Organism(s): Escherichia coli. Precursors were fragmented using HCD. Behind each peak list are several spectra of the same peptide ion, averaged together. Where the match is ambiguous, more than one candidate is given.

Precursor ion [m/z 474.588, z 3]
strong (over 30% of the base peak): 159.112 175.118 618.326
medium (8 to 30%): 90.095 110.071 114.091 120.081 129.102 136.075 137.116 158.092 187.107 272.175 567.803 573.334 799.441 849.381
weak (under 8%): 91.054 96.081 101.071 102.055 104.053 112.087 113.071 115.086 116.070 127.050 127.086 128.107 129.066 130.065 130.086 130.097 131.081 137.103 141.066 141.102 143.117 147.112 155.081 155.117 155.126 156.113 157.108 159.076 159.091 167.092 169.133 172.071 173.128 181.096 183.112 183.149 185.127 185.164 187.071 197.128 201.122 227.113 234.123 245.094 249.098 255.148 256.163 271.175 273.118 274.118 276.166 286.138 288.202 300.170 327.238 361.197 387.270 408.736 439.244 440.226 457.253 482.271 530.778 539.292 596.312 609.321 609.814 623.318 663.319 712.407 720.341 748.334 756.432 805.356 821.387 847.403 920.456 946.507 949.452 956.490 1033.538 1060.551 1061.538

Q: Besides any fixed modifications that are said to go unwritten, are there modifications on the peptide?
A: The answer is no.

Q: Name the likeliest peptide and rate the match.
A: SVTGNFSRGEVIR
Conf.: confident, 99%

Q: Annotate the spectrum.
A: y1 (175.118) | y2 (288.202) | y3 (387.270) | y5 (573.334) | y7 2+ (408.736) | y8 2+ (482.271) | y9 2+ (539.292) | y11 2+ (618.326) | b2 (187.107) | y1-H2O (157.108) | y1-NH3 (158.092) | y2-NH3 (271.175) | y6-NH3 (712.407) | y7-NH3 (799.441) | y8-NH3 (946.507) | y9-NH3 (1060.551) | y9-NH3 2+ (530.778) | y11-H2O 2+ (609.321) | y11-NH3 2+ (609.814) | a2 (159.112) | int. TG-CO (131.081) | int. TG-H2O (141.066) | int. TG (159.076) | int. GN (172.071) | int. VT-CO (173.128) | int. VT-H2O (183.112) | int. GE (187.071) | int. VT (201.122) | int. TGN (273.118) | int. GEV (286.138) | immonium E (102.055) | immonium R-NH3 (112.087) | immonium F (120.081) | int. TGN iso1 (274.118)

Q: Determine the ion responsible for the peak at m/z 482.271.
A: Assignment for m/z 482.271: y8 2+, i.e. the last 8 residues (FSRGEVIR), charge 2+.